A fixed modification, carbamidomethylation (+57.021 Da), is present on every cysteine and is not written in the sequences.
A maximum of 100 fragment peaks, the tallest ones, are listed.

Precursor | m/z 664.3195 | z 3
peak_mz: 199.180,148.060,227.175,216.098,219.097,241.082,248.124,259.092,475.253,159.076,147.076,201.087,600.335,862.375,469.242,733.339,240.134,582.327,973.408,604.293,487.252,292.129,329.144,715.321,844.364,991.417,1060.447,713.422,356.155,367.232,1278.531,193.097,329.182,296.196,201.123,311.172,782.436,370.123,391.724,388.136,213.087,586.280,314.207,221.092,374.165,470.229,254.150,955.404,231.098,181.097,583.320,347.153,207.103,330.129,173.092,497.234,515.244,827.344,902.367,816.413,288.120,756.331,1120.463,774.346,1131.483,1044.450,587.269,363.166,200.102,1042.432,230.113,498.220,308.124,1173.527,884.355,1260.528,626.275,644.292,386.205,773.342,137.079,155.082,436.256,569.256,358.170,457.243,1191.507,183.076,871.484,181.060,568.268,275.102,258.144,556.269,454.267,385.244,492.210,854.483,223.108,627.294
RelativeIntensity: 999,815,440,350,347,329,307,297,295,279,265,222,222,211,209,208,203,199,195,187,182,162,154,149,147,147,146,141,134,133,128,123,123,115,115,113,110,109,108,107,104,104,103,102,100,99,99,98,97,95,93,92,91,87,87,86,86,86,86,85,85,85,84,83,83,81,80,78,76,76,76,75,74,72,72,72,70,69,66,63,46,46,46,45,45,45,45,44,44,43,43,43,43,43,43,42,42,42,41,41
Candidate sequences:
#1 LLSASQLSAEEEEEKQAE [0.99]
Mods: none
Precursor error: -0.6 ppm
Share of listed intensity explained: 67%
Backbone bonds with an ion: 15 of 17
Neutral mass: 1989.937 Da
What each peak is:
y1 148.060
internal SA 159.076
a2 199.180
internal QA 200.102
y2-H2O 201.087
internal LS 201.123
internal SQ 216.098
y2 219.097
b2 227.175
internal EE-CO 231.098
internal EK-H2O 240.134
internal EE-H2O 241.082
internal EK 258.144
internal EE 259.092
internal SAE 288.120
b3-H2O 296.196
internal SQL-H2O 311.172
b3 314.207
y3-H2O 329.144
internal SQL 329.182
y3-NH3 330.129
y3 347.153
y6-H2O(2+) 358.170
b4-H2O 367.232
internal EEE-H2O 370.123
internal SASQ 374.165
b4 385.244
internal EKQ 386.205
internal EEE 388.136
b5-H2O 454.267
y4-H2O 457.243
y4 475.253
internal EEKQ 515.244
b6-H2O 582.327
y5-H2O 586.280
y5-NH3 587.269
b6 600.335
y5 604.293
b7 713.422
y6-H2O 715.321
y6 733.339
b8-H2O 782.436
y7-H2O 844.364
y7 862.375
b9 871.484
y8-H2O 973.408
y8 991.417
y9 1120.463
y10 1191.507
y11-H2O 1260.528
y11 1278.531

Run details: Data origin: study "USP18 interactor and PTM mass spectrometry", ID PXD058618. The sample material stems from Homo sapiens. HEK293T cells transfected with USP18 ± 6HF-ISG15; anti-FLAG IP, SDS-PAGE, USP18 band excised, in-gel trypsin digest, C18 desalting; Easy nLC 1200, EasySpray C18 45 min gradient, Q Exactive HF DDA top15 HCD. Experimental condition: strain: HEK293T; material: cells (immunoprecipitate gel band); extract: anti-FLAG immunoprecipitation. Protease for the digest: trypsin. Recorded with HCD fragmentation (instrument: Q Exactive HF).